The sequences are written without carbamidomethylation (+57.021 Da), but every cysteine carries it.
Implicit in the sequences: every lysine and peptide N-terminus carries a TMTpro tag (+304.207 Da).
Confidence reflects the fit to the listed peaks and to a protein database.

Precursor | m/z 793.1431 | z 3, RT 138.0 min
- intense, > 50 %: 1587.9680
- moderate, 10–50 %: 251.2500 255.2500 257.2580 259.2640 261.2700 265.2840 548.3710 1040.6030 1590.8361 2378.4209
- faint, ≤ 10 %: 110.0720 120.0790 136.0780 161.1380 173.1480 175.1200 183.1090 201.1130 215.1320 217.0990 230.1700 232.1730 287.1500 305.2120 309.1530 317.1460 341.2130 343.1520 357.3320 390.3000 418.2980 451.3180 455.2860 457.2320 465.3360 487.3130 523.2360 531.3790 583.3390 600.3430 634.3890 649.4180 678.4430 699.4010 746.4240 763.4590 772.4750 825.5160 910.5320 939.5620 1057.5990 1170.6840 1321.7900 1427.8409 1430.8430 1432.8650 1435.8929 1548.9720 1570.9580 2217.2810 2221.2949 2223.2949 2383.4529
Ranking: {"DKGDKNSATPK": "likely, 75%"}
Observed mass: 2376.407 Da
Annotated peaks: y1 (451.3180), y2 (548.3710), y3 (649.4180), b3^2 (455.2860), cleaved tag (305.2120)

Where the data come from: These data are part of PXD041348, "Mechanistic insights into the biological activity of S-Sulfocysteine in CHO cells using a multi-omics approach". Source species: Cricetulus griseus. The digesting enzyme was trypsin. Acquired on timsTOF Pro.